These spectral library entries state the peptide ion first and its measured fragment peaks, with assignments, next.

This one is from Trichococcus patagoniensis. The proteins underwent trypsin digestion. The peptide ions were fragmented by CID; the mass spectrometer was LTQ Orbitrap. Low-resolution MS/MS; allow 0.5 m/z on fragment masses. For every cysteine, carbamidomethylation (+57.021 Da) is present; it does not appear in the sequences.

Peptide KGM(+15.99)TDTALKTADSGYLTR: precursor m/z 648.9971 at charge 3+
```text
270.16/0.030
391.31/0.063
416.30/0.034
482.34/0.042
483.27/0.086 = y9-H2O(2+)
484.04/0.035
485.62/0.027
492.38/0.029
500.35/0.026
501.45/0.164
502.87/0.029
514.59/0.076
517.06/0.042
523.23/0.144 = b10-H2O(2+)
524.42/0.026
532.41/0.198 = b10(2+)
547.24/0.032
549.17/0.152 = b5
552.51/0.023
553.65/0.032
556.47/0.121 = y10(2+)
557.55/0.039
558.92/0.106 = b11-H2O(2+)
567.08/0.026
568.02/0.104 = b11(2+)
584.37/0.030
585.80/0.047
593.43/0.073
598.08/0.034
609.25/0.102 = y5
610.61/0.038
612.70/0.053
616.11/0.087
616.86/0.109
621.07/0.036
621.93/0.300
624.76/0.076
625.37/0.413 = b12(2+)
626.07/0.159
627.21/0.031
627.95/1.000
629.12/0.047
630.50/0.157
631.42/0.113
634.55/0.063
636.63/0.024
637.26/0.206
637.93/0.089
639.69/0.472
640.51/0.494
688.82/0.027
689.88/0.040
691.00/0.024
696.39/0.379 = y6
697.43/0.120
698.77/0.242 = y13(2+)
699.47/0.123
721.24/0.203 = b7
722.36/0.052 = b7 M+1
756.21/0.024
770.10/0.145
771.43/0.051
778.98/0.032
781.58/0.032
782.68/0.037
787.60/0.026
788.93/0.031
806.32/0.032
807.67/0.049
811.27/0.264 = y7
812.36/0.068 = y7 M+1
816.01/0.097
816.98/0.053
826.47/0.026
834.09/0.662
835.40/0.324 = b16(2+)
836.32/0.046
851.32/0.122
868.11/0.054
876.98/0.160 = b17-H2O(2+)
877.60/0.088
880.83/0.104 = y16(2+)
882.39/0.336 = y8
883.56/0.137 = y8 M+1
898.25/0.074
899.15/0.040
899.96/0.087 = y17-H2O(2+)
908.83/0.372 = y17(2+)
909.47/0.424
962.24/0.338
963.29/0.110
964.20/0.041
965.37/0.083 = y9-H2O
966.45/0.036 = y9-H2O M+1
983.40/0.517 = y9
984.39/0.184 = y9 M+1
985.60/0.028
1077.22/0.023
1111.54/0.058 = y10
1121.59/0.023
```
Assignment confidence: almost certain